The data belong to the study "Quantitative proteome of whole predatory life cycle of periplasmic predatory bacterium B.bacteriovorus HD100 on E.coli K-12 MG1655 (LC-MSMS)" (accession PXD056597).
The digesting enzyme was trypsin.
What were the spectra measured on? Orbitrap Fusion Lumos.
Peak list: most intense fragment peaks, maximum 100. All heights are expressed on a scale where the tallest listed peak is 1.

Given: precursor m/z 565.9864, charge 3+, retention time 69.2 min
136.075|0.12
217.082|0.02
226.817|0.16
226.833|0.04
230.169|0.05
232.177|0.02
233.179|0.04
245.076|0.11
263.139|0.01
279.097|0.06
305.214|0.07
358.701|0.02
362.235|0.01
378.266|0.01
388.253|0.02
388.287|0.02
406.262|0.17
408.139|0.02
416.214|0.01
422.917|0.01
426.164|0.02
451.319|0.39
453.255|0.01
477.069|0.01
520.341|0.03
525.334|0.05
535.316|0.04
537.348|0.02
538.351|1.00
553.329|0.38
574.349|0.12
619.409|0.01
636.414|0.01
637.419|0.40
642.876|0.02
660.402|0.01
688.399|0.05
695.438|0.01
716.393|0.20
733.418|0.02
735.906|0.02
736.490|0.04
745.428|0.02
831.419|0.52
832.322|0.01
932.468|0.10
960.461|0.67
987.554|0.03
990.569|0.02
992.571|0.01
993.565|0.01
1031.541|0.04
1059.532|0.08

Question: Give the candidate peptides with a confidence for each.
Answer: [+304.2071]-TFYDEVVSK[+304.2071]
Posterior probability: 0.99

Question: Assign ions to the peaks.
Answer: 451.319 is y1; 538.351 is y2; 637.419 is y3; 736.490 is y4; 406.262 is b1; 553.329 is b2; 716.393 is b3; 831.419 is b4; 960.461 is b5; 1059.532 is b6; 520.341 is y2-18; 619.409 is y3-18; 535.316 is b2-18; 378.266 is a1; 525.334 is a2; 688.399 is a3; 932.468 is a5; 1031.541 is a6; 217.082 is internal DE-28; 245.076 is internal DE; 279.097 is internal YD; 408.139 is internal YDE; 426.164 is internal FYD; 136.075 is imm. Y; 305.214 is whole tag

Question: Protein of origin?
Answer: Uncharacterized protein (Bd0635, Q6MQ49), residues 196 to 204.

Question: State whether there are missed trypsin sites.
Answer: No, none.

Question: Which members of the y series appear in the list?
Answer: y1, y2, y3 and y4.

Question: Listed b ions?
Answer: b1, b2, b3, b4, b5 and b6.